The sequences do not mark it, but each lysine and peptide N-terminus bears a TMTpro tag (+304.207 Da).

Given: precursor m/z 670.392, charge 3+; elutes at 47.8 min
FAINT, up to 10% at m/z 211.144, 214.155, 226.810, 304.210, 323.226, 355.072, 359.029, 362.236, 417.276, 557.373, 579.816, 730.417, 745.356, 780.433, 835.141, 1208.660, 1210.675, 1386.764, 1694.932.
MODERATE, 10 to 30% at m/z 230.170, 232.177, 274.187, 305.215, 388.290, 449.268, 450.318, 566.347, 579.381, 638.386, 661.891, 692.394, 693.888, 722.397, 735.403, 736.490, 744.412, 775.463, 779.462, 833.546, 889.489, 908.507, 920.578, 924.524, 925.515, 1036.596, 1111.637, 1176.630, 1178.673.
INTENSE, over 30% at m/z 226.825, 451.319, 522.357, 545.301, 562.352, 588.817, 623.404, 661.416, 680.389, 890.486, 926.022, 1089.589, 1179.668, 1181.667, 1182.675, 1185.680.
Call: RIQGQSDSPLTAK (99%)
Mods: only the fixed ones; Theoretical neutral mass: 2008.1562 Da; Bond coverage: 6 of 12; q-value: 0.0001; Precursor neutral mass: 2008.154 Da; Order taken from the database: R1-D7
Fragment annotation:
- y1+, 451.32
- y2+, 522.36
- y3+, 623.40
- y4+, 736.49
- y5+, 833.55
- y5++, 417.28
- y6+, 920.58
- b7+, 1089.59
- b7++, 545.30
- b8+, 1176.63
- b8++, 588.82
- b10+, 1386.76
- b10++, 693.89
- b11++, 744.41
- b2-NH3+, 557.37
- b8-H2O++, 579.82
- b11-H2O++, 735.40
- cleaved tag, 305.22
Likely also present: GSLVNDK (2+), giving b2+ 449.27, b3+ 562.35, y2+ 566.35, y3+ 680.39, b5+ 775.46, y4+ 779.46, b6+ 890.49

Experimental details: Digestion: trypsin. The instrument in this experiment was Orbitrap Fusion Lumos.